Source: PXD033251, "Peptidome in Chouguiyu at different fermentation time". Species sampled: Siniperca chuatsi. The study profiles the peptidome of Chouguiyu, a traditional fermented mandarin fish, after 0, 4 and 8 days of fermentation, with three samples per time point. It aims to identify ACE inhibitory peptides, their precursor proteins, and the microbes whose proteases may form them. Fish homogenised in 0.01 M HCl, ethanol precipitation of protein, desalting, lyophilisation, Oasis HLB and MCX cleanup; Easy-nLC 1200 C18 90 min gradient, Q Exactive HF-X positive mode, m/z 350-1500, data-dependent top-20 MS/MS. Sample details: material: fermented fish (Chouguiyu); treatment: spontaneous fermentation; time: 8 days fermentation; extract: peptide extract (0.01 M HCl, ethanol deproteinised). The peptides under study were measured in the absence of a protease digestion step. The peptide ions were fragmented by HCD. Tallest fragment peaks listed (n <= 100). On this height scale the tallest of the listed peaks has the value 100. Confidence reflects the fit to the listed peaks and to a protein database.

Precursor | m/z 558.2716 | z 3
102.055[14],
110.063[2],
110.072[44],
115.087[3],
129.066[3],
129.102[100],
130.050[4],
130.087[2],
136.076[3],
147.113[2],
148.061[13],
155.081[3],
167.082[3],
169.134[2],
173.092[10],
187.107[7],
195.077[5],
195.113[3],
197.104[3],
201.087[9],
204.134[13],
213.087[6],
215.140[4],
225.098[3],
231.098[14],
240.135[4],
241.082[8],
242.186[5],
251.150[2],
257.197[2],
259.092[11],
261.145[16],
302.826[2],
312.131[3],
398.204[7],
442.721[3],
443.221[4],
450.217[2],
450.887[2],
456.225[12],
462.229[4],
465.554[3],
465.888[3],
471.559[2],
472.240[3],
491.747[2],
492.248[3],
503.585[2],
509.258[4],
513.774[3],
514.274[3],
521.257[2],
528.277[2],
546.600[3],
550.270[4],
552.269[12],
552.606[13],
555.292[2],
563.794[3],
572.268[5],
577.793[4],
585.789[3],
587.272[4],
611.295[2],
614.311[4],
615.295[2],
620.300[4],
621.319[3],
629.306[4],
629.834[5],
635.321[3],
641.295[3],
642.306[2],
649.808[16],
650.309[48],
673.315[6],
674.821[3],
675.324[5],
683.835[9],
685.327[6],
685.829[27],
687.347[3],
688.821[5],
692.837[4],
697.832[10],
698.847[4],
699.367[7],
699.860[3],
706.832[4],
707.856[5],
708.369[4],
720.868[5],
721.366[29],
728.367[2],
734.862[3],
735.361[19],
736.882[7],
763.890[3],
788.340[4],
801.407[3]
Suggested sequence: EELKKEQDTSSHLE (confident, 99%)
Modifications: none
Mass error: -1.3 ppm
Matched intensity: 29%
Bond coverage: 8 of 13
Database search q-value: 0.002
Order not fixed by the main ion series: L3-K4, K5-Q7
Interpreted peaks:
102.06,a1
110.07,immonium H
130.05,y1-H2O
148.06,y1
231.10,a2
241.08,b2-H2O
259.09,b2
261.15,y2
312.13,int. SSH
398.20,y3
491.75,b8-H2O++
552.27,parent-H2O+++
552.61,parent-H2O+++ 13C
572.27,y5
585.79,b10-H2O++
587.27,y10++
629.31,b11-H2O++
673.32,y6
697.83,b12-H2O++
706.83,b12++
707.86,y12++
788.34,y7